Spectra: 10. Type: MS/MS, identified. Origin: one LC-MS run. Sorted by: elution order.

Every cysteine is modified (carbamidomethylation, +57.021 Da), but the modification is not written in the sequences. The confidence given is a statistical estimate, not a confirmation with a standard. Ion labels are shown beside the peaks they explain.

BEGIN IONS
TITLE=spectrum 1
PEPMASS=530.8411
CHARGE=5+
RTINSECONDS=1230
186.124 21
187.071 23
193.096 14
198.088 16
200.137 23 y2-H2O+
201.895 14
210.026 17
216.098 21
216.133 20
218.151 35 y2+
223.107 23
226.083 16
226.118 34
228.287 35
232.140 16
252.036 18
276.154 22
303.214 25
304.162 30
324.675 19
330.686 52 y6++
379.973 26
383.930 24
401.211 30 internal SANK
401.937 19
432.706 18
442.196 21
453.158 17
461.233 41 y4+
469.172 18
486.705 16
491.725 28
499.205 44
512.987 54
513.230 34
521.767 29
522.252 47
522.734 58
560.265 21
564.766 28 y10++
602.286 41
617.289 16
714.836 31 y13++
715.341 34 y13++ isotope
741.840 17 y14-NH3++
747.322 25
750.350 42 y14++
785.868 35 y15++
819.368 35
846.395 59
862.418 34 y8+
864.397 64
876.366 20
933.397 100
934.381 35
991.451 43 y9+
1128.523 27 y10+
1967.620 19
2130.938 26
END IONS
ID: SSANKDDM(ox)NTAASNVHESDAKNEAK - 0.90
Modified residues: oxidation on M8; Bond coverage: 9 of 24; Observed mass: 2649.169 Da; Order taken from the database: S1-T10, S13-V15, S18-D19, A20-K21, N22-E23, A24-K25

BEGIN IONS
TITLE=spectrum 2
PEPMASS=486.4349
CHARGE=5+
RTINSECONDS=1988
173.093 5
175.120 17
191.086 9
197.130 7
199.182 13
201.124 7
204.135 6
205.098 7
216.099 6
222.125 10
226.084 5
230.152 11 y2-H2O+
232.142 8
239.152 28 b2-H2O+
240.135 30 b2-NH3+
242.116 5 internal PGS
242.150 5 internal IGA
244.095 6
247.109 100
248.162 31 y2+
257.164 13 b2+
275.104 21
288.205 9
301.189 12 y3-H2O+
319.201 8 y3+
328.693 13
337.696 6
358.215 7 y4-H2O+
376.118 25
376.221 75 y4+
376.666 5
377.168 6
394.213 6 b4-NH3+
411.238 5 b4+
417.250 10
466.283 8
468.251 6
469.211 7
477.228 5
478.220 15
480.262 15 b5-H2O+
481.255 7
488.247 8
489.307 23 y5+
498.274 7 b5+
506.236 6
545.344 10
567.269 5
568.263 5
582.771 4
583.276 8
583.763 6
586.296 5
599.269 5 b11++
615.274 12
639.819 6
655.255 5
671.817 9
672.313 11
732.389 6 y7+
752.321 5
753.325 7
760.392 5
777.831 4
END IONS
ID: KQPGSM(ox)ATNEHFHTNNEIGATK - 0.90
Modified residues: oxidation on M6; Bond coverage: 9 of 21; Observed mass: 2427.138 Da; Order taken from the database: K1-Q2, P3-G4, M6-H11, F12-N15, N16-E17, T21-K22

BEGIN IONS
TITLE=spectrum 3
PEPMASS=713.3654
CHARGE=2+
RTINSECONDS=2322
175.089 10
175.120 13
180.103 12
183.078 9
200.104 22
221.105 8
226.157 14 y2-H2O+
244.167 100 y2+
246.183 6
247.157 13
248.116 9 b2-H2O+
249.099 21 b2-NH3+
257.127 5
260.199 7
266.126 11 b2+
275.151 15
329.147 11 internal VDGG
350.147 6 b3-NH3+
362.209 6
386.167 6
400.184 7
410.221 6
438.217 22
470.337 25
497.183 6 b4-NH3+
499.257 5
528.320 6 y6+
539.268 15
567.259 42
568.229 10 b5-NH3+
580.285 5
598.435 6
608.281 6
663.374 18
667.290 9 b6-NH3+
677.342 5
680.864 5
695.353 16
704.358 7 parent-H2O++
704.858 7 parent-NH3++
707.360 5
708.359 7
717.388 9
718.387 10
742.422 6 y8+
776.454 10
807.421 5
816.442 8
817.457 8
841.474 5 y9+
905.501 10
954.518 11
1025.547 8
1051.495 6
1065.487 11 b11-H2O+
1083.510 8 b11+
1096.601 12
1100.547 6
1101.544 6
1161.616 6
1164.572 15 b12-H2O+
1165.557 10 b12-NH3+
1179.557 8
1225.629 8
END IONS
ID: QHTM(ox)AVVDGGAVPK - 0.90
Modified residues: oxidation on M4; Bond coverage: 6 of 13; Observed mass: 1424.716 Da; Order taken from the database: Q1-H2, T3-A5, V7-D8, G9-A11, P13-K14

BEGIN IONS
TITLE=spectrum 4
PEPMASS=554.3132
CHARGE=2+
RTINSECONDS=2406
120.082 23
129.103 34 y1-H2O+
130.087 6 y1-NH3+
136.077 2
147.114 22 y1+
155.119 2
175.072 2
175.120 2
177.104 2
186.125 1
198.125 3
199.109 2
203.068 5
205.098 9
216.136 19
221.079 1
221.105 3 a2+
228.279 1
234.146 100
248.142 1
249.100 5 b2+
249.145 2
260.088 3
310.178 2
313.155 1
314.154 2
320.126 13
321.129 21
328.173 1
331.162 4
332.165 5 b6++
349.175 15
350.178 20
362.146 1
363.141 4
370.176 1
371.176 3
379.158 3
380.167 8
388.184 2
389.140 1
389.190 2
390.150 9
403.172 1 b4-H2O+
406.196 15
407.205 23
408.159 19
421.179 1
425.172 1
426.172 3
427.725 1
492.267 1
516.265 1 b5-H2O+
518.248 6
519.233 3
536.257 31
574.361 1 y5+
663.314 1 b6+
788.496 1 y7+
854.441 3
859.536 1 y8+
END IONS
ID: (pyro)-QHATIEIGKK - 0.90
Modified residues: cyclisation to pyroglutamate on the N-terminus; Bond coverage: 5 of 9; Observed mass: 1106.612 Da; Order taken from the database: Q1-H2, T4-I5, I7-K9

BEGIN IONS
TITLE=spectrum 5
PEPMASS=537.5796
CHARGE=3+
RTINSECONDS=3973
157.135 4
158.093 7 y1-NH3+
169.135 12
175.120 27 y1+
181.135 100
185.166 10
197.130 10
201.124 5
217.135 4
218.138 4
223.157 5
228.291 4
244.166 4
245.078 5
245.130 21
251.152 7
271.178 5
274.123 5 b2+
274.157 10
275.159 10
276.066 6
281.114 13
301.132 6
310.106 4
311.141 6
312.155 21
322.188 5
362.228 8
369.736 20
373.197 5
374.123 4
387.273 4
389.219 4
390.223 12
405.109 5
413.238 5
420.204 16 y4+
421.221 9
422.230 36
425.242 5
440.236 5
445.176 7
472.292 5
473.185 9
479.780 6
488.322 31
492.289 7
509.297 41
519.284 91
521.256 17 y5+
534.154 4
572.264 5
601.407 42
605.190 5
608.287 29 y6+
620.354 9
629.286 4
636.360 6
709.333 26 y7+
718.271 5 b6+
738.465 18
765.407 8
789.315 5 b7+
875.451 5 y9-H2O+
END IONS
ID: LCDEEAALTSTGMGR - 0.99
Modified residues: only the fixed ones; Bond coverage: 8 of 14; Observed mass: 1609.717 Da; Order taken from the database: L1-C2, D3-A6, G12-G14

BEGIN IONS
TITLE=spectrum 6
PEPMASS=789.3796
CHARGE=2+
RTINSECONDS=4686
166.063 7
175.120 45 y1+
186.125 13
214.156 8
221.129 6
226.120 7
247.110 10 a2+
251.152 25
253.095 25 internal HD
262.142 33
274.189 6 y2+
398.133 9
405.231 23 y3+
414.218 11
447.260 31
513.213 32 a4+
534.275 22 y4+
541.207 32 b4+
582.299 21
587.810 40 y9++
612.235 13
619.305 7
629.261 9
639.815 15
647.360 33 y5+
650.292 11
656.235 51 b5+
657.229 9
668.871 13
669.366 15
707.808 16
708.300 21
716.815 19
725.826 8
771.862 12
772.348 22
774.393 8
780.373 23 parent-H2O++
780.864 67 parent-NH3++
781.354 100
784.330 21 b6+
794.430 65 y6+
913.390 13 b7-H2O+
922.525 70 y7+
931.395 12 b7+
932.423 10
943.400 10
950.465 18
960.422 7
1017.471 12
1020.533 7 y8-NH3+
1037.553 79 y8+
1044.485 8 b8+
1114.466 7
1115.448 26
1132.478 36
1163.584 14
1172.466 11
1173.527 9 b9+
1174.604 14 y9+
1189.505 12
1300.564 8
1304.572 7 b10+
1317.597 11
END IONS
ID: (pyro)-QYEHDKFIEMVR - 0.99
Modified residues: cyclisation to pyroglutamate on the N-terminus; Bond coverage: 9 of 11; Observed mass: 1576.745 Da; Order taken from the database: Q1-E3

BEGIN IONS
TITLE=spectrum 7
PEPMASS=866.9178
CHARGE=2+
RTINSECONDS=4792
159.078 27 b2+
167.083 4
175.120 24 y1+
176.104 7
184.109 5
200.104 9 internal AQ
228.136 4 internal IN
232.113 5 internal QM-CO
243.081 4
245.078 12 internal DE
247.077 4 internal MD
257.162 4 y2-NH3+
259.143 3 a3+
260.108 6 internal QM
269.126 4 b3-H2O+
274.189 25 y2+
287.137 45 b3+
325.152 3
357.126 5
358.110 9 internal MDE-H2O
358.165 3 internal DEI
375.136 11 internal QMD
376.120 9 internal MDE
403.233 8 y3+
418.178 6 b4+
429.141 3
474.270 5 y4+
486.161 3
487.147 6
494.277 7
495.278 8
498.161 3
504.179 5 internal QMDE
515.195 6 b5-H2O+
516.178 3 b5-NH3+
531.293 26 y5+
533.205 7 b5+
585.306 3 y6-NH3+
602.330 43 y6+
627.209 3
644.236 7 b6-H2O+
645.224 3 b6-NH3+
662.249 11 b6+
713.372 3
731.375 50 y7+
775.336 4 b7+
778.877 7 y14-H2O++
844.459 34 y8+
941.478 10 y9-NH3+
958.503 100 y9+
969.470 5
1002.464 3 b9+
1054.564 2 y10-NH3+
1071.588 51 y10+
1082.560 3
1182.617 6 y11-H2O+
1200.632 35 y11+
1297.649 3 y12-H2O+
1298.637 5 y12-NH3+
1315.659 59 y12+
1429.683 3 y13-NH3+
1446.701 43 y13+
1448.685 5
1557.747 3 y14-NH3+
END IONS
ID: SAQMDEINLEAGAEVR - 0.99
Modified residues: none; Bond coverage: 14 of 15; Observed mass: 1731.821 Da; Order taken from the database: S1-A2

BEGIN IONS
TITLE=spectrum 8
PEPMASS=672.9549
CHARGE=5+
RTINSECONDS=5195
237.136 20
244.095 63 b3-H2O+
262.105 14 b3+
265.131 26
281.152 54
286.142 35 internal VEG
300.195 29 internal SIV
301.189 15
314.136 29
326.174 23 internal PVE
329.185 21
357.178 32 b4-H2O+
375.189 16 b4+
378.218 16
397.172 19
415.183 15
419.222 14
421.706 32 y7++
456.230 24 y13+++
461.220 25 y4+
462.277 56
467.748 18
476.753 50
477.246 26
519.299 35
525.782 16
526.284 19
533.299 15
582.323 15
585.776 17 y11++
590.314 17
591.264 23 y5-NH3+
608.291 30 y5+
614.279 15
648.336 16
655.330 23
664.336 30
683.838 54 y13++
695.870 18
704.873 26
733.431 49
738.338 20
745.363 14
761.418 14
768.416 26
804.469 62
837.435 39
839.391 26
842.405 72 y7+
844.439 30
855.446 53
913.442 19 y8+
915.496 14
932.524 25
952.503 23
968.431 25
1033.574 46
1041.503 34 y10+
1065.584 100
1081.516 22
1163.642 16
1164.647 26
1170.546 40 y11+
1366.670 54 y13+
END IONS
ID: SSSIVISGTPIHRPYGQTLPVEGAAPHFGPCK - 0.90
Modified residues: only the fixed ones; Bond coverage: 9 of 31; Observed mass: 3359.738 Da; Order taken from the database: V5-L19, P20-V21, G23-A24, P26-H27, G29-K32

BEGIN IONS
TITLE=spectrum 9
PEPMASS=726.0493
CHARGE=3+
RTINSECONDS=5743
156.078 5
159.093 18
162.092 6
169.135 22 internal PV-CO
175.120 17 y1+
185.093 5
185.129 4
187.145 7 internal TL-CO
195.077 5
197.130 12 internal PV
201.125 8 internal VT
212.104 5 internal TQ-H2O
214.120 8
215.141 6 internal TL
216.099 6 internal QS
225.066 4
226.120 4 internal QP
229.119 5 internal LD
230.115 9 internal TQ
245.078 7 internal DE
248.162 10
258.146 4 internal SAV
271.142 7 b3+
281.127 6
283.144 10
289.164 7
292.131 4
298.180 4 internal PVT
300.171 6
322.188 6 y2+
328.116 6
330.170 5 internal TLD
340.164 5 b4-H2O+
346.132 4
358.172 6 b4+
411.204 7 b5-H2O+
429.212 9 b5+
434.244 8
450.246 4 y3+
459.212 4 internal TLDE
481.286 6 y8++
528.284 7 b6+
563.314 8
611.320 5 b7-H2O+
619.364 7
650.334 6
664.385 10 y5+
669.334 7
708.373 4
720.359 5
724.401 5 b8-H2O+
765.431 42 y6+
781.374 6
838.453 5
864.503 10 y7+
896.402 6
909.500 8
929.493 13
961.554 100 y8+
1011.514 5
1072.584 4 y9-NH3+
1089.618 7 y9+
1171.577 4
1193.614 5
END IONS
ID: AAQSAVTLDETQPVTTLQFR - 0.99
Modified residues: none; Bond coverage: 12 of 19; Observed mass: 2175.126 Da; Order taken from the database: A1-Q3, T7-T11, T16-L17

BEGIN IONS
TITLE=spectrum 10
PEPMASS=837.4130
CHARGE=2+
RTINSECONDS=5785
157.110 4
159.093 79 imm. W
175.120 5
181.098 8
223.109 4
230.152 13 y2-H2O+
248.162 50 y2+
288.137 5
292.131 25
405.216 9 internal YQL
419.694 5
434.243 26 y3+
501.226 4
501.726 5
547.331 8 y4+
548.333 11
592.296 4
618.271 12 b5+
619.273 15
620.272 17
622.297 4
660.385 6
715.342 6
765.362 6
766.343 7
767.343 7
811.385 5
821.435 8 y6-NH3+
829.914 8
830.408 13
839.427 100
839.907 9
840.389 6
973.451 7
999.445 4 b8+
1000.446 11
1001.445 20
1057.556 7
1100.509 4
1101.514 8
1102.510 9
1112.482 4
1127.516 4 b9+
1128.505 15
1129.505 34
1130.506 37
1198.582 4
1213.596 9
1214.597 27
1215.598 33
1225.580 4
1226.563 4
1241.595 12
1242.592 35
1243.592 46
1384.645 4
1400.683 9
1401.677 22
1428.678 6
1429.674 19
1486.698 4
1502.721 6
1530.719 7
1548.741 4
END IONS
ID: RNTMDFAYQLWTK - 0.90
Modified residues: none; Bond coverage: 5 of 12; Observed mass: 1672.811 Da; Order taken from the database: R1-D5, F6-Y8, T12-K13

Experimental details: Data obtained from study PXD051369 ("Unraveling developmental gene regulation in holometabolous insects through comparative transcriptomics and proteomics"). Species of origin: Bombyx mori. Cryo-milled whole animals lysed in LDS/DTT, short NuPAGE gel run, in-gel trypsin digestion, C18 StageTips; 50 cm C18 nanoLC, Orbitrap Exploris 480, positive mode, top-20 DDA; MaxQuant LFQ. Sample details: material: whole animal; time: egg, freshly laid (white); stage: egg. Protease used: trypsin. Spectra from Orbitrap Exploris 480, fragmentation method HCD.